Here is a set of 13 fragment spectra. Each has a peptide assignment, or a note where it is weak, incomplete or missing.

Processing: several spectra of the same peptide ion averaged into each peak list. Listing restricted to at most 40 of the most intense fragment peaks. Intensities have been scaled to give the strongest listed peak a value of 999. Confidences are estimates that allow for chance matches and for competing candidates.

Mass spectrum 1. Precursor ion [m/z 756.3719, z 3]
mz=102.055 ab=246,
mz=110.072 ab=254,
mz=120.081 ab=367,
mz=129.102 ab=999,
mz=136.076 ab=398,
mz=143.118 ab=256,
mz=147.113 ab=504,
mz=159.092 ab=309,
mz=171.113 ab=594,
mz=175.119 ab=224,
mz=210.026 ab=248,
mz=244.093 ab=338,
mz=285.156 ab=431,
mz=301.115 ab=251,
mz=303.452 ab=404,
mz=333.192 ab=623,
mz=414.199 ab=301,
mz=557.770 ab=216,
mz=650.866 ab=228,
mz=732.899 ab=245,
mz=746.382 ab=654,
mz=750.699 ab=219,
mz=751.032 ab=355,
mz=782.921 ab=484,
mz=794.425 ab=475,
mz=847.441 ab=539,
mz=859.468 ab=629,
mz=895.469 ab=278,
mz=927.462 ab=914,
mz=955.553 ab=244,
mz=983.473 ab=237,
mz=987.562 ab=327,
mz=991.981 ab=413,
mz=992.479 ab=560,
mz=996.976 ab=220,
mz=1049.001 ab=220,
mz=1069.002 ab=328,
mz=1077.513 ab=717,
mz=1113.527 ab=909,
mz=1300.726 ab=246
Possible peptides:
* LGNEC(cam)ETYAELKLGQEVWK (almost certain)
Modifications: carbamidomethylation on C5
Calculated monoisotopic mass: 2266.0940 Da
Order not fixed by the main ion series: T7-Y8, A9-L11, G14-V17
Interpreted peaks:
mz,ion
102.055,E immonium
129.102,y1-H2O
136.076,Y immonium
143.118,a2
147.113,y1
159.092,W immonium
171.113,b2
244.093,internal NE
285.156,b3
301.115,internal GNE
333.192,y2
414.199,b4
650.866,y11++
746.382,y6
750.699,p-NH3+++
751.032,p-NH3+++ isotope
782.921,y13++
847.441,y14++
859.468,y7
927.462,y15++
983.473,y16-NH3++
987.562,y8
991.981,y16++
992.479,y16++ isotope
1049.001,y17++
1069.002,y18-NH3++
1077.513,y18++
1300.726,y11

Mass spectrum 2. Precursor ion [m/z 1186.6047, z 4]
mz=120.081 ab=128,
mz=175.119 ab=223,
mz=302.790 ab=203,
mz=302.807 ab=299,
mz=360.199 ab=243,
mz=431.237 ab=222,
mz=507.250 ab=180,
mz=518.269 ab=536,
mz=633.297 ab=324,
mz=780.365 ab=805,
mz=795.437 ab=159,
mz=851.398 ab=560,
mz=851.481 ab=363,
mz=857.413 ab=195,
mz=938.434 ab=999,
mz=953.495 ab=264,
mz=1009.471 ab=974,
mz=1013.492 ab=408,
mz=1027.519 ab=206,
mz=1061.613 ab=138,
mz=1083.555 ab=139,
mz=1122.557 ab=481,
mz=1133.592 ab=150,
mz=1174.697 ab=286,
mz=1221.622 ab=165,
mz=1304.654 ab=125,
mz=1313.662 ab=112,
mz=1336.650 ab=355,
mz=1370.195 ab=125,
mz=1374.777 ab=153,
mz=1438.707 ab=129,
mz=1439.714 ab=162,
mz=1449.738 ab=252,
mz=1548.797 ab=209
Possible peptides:
* LDAQGRPIPLIAETGGMNAM(ox)IVDSSALTEQVVIDVLASAFDSAGQR (more likely than not)
* LDAQGRPIPLIAETGGM(ox)NAMIVDSSALTEQVVIDVLASAFDSAGQR (less likely)
These differ only in where the modification sits.
Interpreted peaks, taking the likeliest candidate:
mz,ion
120.081,F immonium
175.119,y1
360.199,y3
431.237,y4
518.269,y5
633.297,y6
780.365,y7
795.437,b16++
851.398,y8
851.481,b8
938.434,y9
953.495,b19++
1009.471,y10
1061.613,b10
1083.555,b21++
1122.557,y11
1174.697,b11
1221.622,y12
1304.654,b26-NH3++
1336.650,y13
1374.777,b13
1449.738,y14
1548.797,y15

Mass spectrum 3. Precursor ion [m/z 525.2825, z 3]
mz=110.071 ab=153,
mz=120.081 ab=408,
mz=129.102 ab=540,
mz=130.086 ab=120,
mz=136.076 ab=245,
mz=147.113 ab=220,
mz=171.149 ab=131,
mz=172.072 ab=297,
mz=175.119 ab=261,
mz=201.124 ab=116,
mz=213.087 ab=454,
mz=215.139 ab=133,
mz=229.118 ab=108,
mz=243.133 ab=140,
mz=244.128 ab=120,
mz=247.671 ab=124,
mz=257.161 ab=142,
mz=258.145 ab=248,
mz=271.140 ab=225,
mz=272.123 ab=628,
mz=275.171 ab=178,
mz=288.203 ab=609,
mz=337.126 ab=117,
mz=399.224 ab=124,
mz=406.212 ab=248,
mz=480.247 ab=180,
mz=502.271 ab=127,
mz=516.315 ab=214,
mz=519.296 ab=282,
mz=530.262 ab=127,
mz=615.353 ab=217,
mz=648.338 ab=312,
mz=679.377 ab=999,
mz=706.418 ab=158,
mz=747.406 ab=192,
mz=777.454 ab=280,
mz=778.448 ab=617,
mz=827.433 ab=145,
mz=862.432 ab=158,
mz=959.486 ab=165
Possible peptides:
* LKELMPDVELMQK (almost certain)
Modifications: none
Calculated monoisotopic mass: 1572.8255 Da
Order not fixed by the main ion series: L1-M5
Interpreted peaks:
mz,ion
129.102,y1-H2O
130.086,y1-NH3
147.113,y1
257.161,y2-H2O
258.145,y2-NH3
275.171,y2
406.212,y3
480.247,y8++
502.271,y4-NH3
519.296,y4
615.353,b5
648.338,y5
747.406,y6
827.433,b7
862.432,y7
959.486,y8

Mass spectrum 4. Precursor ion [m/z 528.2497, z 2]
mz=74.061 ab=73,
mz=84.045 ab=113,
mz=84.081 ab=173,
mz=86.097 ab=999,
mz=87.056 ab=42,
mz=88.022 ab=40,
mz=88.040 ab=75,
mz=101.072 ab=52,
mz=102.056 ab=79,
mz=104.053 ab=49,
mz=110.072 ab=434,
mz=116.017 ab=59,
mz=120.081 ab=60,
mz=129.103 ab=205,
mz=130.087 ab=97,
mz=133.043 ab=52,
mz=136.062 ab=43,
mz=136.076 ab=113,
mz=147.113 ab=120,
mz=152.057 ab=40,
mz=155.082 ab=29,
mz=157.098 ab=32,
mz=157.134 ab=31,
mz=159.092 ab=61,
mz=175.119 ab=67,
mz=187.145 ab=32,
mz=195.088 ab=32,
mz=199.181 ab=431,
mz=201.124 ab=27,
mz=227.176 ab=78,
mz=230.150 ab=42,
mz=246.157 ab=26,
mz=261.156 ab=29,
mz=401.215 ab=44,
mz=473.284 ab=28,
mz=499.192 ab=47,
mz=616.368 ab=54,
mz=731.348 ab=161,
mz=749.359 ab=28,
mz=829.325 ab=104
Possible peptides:
* LISGWGNT(ph)K (highly likely)
* LIS(ph)GWGNTK (less likely)
These differ only in where the modification sits.
Modifications: phosphorylation on T8
Calculated monoisotopic mass: 1054.4849 Da
Order not fixed by the main ion series: S3-W5, G6-T8
Interpreted peaks, taking the likeliest candidate:
mz,ion
84.081,K-NH3 immonium
86.097,L/I immonium
87.056,N immonium
129.103,y1-H2O
130.087,y1-NH3
147.113,y1
159.092,W immonium
199.181,a2
201.124,internal IS
227.176,b2
230.150,y2-H3PO4
401.215,y4-H3PO4
499.192,y4
731.348,y7-H3PO4
829.325,y7

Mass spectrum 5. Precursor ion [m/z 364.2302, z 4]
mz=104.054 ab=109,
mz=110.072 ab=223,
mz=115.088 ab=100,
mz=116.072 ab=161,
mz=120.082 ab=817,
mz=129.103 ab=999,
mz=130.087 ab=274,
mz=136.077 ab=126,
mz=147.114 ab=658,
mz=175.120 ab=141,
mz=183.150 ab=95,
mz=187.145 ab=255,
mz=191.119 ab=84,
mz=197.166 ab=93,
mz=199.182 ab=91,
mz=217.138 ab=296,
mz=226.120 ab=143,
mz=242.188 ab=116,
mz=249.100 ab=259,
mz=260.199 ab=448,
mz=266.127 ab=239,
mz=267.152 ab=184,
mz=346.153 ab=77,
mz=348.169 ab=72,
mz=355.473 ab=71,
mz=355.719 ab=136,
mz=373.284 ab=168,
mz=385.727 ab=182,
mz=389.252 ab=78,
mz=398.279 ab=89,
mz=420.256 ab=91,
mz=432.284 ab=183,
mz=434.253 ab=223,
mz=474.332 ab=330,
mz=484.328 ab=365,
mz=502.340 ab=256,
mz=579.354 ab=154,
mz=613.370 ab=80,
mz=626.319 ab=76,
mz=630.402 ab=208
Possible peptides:
* KLGVKDEPLTLLK (almost certain)
Modifications: none
Calculated monoisotopic mass: 1452.8916 Da
Order not fixed by the main ion series: K1-L2, G3-V4, K5-E7
Interpreted peaks:
mz,ion
129.103,y1-H2O
130.087,y1-NH3
147.114,y1
187.145,y3++
242.188,b2
260.199,y2
373.284,y3
385.727,b7++
398.279,b4
434.253,b8++
474.332,y4

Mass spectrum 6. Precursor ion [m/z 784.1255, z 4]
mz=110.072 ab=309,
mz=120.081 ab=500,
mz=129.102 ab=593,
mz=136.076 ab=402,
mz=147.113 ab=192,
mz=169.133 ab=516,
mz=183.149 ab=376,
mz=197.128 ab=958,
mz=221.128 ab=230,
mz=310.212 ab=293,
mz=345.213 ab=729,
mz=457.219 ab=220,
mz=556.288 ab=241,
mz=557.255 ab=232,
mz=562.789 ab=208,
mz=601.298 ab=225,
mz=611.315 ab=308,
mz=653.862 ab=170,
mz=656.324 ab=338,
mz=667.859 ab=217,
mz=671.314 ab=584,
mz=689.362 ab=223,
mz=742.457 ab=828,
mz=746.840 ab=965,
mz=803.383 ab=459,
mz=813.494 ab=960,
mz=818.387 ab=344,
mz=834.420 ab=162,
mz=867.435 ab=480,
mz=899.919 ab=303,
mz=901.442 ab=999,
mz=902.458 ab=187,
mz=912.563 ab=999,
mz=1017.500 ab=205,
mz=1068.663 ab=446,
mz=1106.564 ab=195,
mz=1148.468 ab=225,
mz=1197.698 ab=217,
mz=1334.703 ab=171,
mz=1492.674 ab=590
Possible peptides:
* KQWHETLHDQFGQYFAVDN(deam)VLYHEK (about even)
Interpreted peaks:
mz,ion
110.072,H immonium
120.081,b2-H2O++
129.102,y1-H2O
136.076,Y immonium
147.113,y1
689.362,y5
818.387,b13++
899.919,b14++

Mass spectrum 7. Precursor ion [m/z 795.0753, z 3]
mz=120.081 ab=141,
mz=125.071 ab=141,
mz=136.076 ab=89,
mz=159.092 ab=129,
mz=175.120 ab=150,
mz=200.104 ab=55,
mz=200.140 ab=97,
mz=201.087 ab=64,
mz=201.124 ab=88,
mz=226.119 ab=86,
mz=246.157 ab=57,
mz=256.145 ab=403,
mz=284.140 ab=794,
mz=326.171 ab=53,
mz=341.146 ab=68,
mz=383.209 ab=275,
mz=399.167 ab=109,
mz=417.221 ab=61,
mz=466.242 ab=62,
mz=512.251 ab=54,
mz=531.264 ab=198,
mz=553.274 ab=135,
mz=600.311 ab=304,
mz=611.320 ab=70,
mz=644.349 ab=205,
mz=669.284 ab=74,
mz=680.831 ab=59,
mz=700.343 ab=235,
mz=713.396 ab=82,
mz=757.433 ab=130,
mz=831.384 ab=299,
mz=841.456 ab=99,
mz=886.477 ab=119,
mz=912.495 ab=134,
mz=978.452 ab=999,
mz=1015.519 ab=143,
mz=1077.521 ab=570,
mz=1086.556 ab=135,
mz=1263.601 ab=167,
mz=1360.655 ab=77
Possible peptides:
* LLAQIC(cam)YYFEAVAQLPQEAR (highly likely)
Modifications: carbamidomethylation on C6
Calculated monoisotopic mass: 2382.2042 Da
Order not fixed by the main ion series: L1-V12, P16-E18
Interpreted peaks:
mz,ion
120.081,F immonium
136.076,Y immonium
175.120,y1
246.157,y2
600.311,y5
713.396,y6
841.456,y7
912.495,y8

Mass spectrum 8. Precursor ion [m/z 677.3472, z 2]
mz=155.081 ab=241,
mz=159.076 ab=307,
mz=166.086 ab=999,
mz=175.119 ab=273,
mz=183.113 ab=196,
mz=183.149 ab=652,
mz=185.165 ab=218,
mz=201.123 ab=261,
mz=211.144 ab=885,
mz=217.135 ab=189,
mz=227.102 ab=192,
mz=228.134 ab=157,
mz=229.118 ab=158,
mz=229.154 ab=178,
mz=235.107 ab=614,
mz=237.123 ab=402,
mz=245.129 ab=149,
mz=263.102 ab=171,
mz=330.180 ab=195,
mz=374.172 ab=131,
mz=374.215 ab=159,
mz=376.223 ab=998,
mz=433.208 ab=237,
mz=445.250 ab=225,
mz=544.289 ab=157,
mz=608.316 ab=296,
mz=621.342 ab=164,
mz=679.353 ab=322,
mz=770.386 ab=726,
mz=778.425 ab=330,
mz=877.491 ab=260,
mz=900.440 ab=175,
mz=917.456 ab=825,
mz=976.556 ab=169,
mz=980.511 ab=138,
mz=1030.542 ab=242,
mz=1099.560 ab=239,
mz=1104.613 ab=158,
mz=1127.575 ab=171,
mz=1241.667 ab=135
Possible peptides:
* KLNMGPEFLSAF (almost certain)
Modifications: none
Calculated monoisotopic mass: 1352.6799 Da
Order not fixed by the main ion series: K1-G5, P6-E7
Interpreted peaks:
mz,ion
166.086,y1
237.123,y2
374.172,internal PEF
544.289,b5
770.386,b7
900.440,b8-NH3
917.456,b8
1030.542,b9
1099.560,b10-H2O

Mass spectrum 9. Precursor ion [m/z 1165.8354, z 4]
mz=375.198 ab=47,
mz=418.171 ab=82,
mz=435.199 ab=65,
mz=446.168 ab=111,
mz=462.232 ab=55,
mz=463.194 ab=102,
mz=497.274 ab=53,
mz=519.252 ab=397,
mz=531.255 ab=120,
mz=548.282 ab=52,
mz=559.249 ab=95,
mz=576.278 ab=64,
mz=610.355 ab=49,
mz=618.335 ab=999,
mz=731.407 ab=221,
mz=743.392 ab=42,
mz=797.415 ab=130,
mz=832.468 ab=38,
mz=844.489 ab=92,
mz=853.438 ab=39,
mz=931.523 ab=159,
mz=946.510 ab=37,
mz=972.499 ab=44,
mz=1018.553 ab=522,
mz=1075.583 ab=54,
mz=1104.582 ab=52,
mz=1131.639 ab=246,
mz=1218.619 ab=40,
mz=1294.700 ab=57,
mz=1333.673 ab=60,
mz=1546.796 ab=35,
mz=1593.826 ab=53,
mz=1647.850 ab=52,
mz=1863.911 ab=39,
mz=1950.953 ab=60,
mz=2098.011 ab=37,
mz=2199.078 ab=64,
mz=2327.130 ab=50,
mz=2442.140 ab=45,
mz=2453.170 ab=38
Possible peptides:
* LGAEALEQGIDAMVSSWN(deam)RAAPN(deam)TIPTAAKAGGN(deam)YLSSLLVGSEAR (about even)
Interpreted peaks:
mz,ion
375.198,y3
462.232,y4
519.252,y5
731.407,y7
844.489,y8
853.438,y17-NH3++
931.523,y9
1018.553,y10
1131.639,y11
1294.700,y12
2199.078,b44-H2O++

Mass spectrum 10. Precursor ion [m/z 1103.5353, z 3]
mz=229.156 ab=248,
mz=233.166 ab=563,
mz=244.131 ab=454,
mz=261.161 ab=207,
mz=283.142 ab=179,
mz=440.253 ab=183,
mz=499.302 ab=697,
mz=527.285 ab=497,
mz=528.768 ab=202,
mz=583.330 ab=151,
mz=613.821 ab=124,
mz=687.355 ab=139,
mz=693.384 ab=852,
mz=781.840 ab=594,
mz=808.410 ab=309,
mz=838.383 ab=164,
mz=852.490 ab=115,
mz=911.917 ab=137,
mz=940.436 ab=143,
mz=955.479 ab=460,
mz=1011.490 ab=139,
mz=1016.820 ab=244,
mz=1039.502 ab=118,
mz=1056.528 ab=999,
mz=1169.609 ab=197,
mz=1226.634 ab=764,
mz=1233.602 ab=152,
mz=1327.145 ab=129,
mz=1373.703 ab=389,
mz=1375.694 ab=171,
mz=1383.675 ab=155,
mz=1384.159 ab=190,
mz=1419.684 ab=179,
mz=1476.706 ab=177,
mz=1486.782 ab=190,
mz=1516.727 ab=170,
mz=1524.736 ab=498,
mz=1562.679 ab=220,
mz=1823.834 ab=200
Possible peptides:
* LFPNANWYERETWDLFGITFDGHPNLR (highly likely)
Modifications: none
Calculated monoisotopic mass: 3307.5839 Da
Order not fixed by the main ion series: L1-F2, P3-A5, N6-W7, Y8-D14, G22-H23, P24-R27
Interpreted peaks:
mz,ion
233.166,a2
261.161,b2
283.142,internal PNA
499.302,y4
528.768,y9++
613.821,y11++
687.355,y12++
693.384,y6
808.410,y7
911.917,b14++
955.479,y8
1016.820,y25+++
1039.502,y9-NH3
1056.528,y9
1169.609,y10
1226.634,y11
1233.602,y20++
1373.703,y12
1383.675,y22++
1384.159,y22++ isotope
1486.782,y13
1524.736,y25++

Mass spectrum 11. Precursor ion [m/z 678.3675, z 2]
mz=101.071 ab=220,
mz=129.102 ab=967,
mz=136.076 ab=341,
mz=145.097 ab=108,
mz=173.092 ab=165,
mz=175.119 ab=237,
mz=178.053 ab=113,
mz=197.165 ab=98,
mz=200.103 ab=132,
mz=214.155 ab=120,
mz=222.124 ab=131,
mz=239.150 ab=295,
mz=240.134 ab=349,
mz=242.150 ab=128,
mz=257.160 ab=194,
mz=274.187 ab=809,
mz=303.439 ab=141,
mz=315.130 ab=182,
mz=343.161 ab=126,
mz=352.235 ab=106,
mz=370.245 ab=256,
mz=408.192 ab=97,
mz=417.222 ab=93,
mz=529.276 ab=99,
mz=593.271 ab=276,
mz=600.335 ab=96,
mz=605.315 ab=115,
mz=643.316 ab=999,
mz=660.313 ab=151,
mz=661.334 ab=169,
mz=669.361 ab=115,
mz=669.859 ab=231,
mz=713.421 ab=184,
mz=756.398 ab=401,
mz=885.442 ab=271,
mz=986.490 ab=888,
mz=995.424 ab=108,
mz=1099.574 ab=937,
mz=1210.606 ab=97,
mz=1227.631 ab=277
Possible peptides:
* KQITELPENQR (almost certain)
Modifications: none
Calculated monoisotopic mass: 1354.7205 Da
Order not fixed by the main ion series: P7-E8, N9-Q10
Interpreted peaks:
mz,ion
101.071,Q immonium
175.119,y1
214.155,internal QI-CO
239.150,b2-H2O
240.134,b2-NH3
242.150,internal QI
257.160,b2
352.235,b3-H2O
370.245,b3
417.222,y3
600.335,b5
605.315,y10-H2O++
643.316,y5
669.361,p-H2O++
669.859,p-NH3++
713.421,b6
756.398,y6
885.442,y7
986.490,y8
1099.574,y9
1210.606,y10-NH3
1227.631,y10

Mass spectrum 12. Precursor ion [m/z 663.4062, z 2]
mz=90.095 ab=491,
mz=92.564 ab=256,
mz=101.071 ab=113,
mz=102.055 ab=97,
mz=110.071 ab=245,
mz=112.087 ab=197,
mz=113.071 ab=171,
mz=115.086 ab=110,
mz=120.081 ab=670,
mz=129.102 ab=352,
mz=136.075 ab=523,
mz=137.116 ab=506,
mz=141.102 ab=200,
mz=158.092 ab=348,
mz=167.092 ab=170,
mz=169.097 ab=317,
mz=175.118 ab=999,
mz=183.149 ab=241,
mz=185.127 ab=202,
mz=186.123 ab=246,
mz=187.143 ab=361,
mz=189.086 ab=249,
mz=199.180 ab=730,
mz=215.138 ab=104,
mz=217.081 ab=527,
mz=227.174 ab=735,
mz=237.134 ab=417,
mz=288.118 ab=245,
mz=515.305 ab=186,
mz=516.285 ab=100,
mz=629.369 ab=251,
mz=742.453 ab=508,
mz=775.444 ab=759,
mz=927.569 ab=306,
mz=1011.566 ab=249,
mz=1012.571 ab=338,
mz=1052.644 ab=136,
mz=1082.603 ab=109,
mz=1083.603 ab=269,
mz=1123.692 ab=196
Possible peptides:
* LLAPRPLFTAAR (highly likely)
Modifications: none
Calculated monoisotopic mass: 1324.7979 Da
Order not fixed by the main ion series: A3-R5, P6-A11
Interpreted peaks:
mz,ion
112.087,R-NH3 immonium
120.081,F immonium
158.092,y1-NH3
175.118,y1
199.180,a2
227.174,b2
775.444,y7
1011.566,y9-NH3
1082.603,y10-NH3

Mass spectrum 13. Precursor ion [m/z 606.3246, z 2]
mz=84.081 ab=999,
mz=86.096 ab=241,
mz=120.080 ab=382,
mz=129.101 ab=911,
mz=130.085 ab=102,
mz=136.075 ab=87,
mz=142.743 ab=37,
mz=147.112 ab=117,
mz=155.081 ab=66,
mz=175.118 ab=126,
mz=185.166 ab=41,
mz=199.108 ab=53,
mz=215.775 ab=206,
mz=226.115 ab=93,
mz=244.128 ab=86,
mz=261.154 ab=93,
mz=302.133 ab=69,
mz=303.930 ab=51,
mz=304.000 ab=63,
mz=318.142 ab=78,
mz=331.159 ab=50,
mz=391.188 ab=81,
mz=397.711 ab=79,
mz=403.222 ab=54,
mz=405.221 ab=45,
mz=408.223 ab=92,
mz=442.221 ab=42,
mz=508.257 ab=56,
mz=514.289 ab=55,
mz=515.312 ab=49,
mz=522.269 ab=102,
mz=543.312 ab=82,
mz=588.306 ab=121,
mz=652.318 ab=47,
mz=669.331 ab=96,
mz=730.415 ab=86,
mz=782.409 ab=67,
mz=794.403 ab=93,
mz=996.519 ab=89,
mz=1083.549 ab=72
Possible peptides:
* KSDVLFNFNK (almost certain)
Modifications: none
Calculated monoisotopic mass: 1210.6346 Da
Order not fixed by the main ion series: none
Interpreted peaks:
mz,ion
84.081,K-NH3 immonium
86.096,L/I immonium
120.080,F immonium
129.101,y1-H2O
130.085,y1-NH3
147.112,y1
199.108,b2-NH3
244.128,y2-NH3
261.154,y2
302.133,internal SDV
331.159,b3
391.188,y3-NH3
408.223,y3
515.312,a5
522.269,y4
543.312,b5
652.318,y5-NH3
669.331,y5
782.409,y6
996.519,y8
1083.549,y9

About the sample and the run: Source species: Escherichia coli. Fragmentation | HCD.